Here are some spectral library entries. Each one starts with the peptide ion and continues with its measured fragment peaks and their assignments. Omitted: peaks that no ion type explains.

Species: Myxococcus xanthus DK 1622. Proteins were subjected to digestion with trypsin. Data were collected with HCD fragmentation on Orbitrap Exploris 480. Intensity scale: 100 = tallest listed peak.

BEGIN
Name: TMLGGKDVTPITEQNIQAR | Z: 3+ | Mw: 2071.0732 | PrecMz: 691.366
959.490: 100 y_8
729.400: 57 y_6
903.459: 53 b_9
858.445: 41 y_7
601.344: 40 y_5
374.216: 32 y_3
585.317: 32 y_10^2+
1169.628: 30 y_10
885.455: 21 b_9-18
487.302: 19 y_4
1113.597: 16 b_11
802.415: 15 b_8
1072.576: 13 y_9
712.376: 13 y_6-17
942.470: 12 y_8-17
798.425: 12 y_14-17^2+
END
Estimated probability: 0.99

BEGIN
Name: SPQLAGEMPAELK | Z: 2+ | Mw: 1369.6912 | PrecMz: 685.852
945.471: 100 y_9
874.434: 83 y_8
557.330: 49 y_5
1058.556: 47 y_10
426.235: 32 b_4
313.150: 29 b_3
688.370: 23 y_6
642.338: 21 y_12^2+
497.272: 19 b_5
260.197: 15 y_2
1186.613: 15 y_11
584.806: 14 y_11-18^2+
398.241: 11 a_4
1169.587: 11 y_11-17
339.204: 10 int. PQL
817.414: 10 y_7
295.140: 10 b_3-18
298.140: 9 int. PAE
814.377: 7 b_8
479.263: 7 b_5-18
683.336: 7 b_7
469.278: 6 a_5
408.225: 6 b_4-18
411.225: 5 int. PAEL
676.848: 4 precursor-18^2+
389.239: 4 y_3
1111.508: 4 b_11
633.823: 3 y_12-17^2+
410.241: 3 int. PQLA
554.291: 3 b_6
371.229: 3 y_3-18
409.211: 2 y_7^2+
258.108: 2 int. AGE
429.180: 2 int. EMPA
665.322: 2 b_7-18
927.452: 2 y_9-18
313.188: 2 int. QLA
539.316: 2 y_5-18
856.420: 2 y_8-18
796.366: 2 b_8-18
389.150: 2 int. AGEM
460.275: 2 y_4
593.810: 1 y_11^2+
655.344: 1 a_7
END
Estimated probability: 0.99

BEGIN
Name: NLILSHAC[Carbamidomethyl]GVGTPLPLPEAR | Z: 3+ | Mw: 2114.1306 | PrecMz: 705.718
682.390: 100 y_6
892.525: 55 y_8
472.252: 22 y_4
341.698: 16 y_6^2+
1205.605: 16 b_12-18
966.479: 14 b_9
1065.552: 14 b_10
341.219: 12 b_3
909.464: 12 b_8
1223.620: 12 b_12
1122.576: 9 b_11
1050.595: 9 y_10
446.766: 8 y_8^2+
795.472: 8 y_7
END
Estimated probability: 0.99

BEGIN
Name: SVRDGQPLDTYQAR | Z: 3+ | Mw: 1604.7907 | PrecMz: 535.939
643.316: 100 b_6
753.353: 90 y_6
370.688: 33 b_7^2+
638.326: 33 y_5
482.248: 16 y_8^2+
615.321: 14 a_6
866.436: 13 y_7
963.493: 11 y_8
326.172: 11 int. PLD
374.214: 10 y_3
735.342: 10 y_6-18
322.161: 8 b_6^2+
313.648: 7 b_6-17^2+
515.259: 5 b_5
473.245: 5 y_8-18^2+
362.179: 5 b_7-17^2+
710.360: 4 y_12^2+
853.456: 4 b_8
968.482: 4 b_9
427.230: 3 b_8^2+
625.310: 3 b_6-18
848.431: 3 y_7-18
361.682: 3 b_7-18^2+
457.219: 3 int. RDGQ
626.296: 3 b_6-17
END
Estimated probability: 0.99